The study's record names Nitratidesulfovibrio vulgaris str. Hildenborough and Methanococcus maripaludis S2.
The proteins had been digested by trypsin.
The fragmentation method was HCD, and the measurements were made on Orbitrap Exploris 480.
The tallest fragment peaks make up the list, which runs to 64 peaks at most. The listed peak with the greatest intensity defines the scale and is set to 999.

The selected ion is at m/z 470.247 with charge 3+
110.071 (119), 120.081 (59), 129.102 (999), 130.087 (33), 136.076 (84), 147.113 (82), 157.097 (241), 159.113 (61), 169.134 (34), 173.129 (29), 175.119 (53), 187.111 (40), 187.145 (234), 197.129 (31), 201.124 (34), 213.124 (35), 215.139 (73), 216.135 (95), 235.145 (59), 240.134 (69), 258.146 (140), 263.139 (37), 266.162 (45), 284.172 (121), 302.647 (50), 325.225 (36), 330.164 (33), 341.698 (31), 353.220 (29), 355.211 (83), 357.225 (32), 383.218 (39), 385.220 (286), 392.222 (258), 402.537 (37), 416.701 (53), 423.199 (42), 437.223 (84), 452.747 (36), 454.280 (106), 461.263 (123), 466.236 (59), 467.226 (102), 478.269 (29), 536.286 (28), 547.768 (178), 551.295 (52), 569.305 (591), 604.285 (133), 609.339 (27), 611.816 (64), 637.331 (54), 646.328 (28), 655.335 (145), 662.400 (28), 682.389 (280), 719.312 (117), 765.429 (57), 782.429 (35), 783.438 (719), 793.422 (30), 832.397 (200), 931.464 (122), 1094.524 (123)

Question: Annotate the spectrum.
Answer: [(175.119, "y1 +R"), (467.226, "y3 +YE"), (604.285, "y4 +H"), (302.647, "y4^2"), (719.312, "y5 +D"), (832.397, "y6 +L"), (416.701, "y6^2"), (931.464, "y7 +V"), (466.236, "y7^2"), (1094.524, "y8 +Y"), (547.768, "y8^2"), (611.816, "y9^2 +K"), (655.335, "y10^2 +S"), (437.223, "y10^3"), (478.269, "b4"), (646.328, "y10-H2O^2"), (159.113, "a2"), (110.071, "Imm-H"), (136.076, "Imm-Y")]

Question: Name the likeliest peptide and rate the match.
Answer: VSKYVLDHYER
Confidence: 99%
Another precursor seems to contribute: GVTIDVAHK, 2+, precursor 470.27. Ions: y1 147.113, b2 157.097, b3 258.146, y2 284.172, y3 355.211, y4 454.280, y5 569.305, y6 682.389, y7 783.438, b8 793.422